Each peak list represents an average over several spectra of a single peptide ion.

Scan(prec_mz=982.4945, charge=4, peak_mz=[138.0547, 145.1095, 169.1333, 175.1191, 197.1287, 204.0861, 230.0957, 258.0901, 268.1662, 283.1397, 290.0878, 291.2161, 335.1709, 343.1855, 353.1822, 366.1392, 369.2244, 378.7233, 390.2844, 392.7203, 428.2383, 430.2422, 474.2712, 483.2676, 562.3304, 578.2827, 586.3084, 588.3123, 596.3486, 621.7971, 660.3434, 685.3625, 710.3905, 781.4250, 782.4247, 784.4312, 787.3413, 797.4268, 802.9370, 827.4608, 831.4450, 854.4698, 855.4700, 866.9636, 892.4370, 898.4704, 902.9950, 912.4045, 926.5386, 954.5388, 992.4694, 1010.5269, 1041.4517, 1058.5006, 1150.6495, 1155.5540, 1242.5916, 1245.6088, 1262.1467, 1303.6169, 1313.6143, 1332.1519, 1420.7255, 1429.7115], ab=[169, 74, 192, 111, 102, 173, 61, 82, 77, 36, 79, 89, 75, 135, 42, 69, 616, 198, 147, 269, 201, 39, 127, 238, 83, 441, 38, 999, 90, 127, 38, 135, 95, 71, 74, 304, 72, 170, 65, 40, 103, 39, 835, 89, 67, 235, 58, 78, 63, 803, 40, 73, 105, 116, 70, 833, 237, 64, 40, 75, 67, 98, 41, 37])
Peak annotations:
* 175.1191 = y1 +R
* 369.2244 = y3 +PP
* 483.2676 = y4 +N
* 596.3486 = y5 +I
* 710.3905 = y6 +N
* 797.4268 = y7 +S
* 898.4704 = y8 +T
* 1058.5006 = y9 +C[+57.0215]
* 1155.5540 = y10 +P
* 578.2827 = y10++
* 1242.5916 = y11 +S
* 621.7971 = y11++
* 1313.6143 = y12 +A
* 1262.1467 = y23++
* 474.2712 = b3 +[+144.1021]-DTL
* 588.3123 = b4 +N
* 685.3625 = b5 +P
* 784.4312 = b6 +V
* 855.4700 = b7 +A
* 954.5388 = b8 +V
* 1150.6495 = b10 +PV
* 926.5386 = a8
* 169.1333 = int(PV-CO)
* 197.1287 = int(PV)
* 230.0957 = int(PC[+57.0215]-CO)
* 258.0901 = int(PC[+57.0215])
* 268.1662 = int(PVA)
* 283.1397 = int(PAN)
* 353.1822 = int(PSPA)
* 145.1095 = intact tag
Putative peptide: [+144.1021]-DTLNPVAVPVSS[+79.9663]PTATK[+144.1021]PSPANTASPC[+57.0215]TSNINPPR
Confidence in the match: likely
Runners-up: [+144.1021]-DTLNPVAVPVSSPTATK[+144.1021]PS[+79.9663]PANTASPC[+57.0215]TSNINPPR (long shot); [+144.1021]-DTLNPVAVPVS[+79.9663]SPTATK[+144.1021]PSPANTASPC[+57.0215]TSNINPPR (long shot)
The site of the modification is ambiguous.
Protein: La-related protein 4 (Larp4, Q8BWW4) | Position in protein: 568-602 | Organism: Mus musculus

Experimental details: Species: Mus musculus. Fragmentation technique: HCD.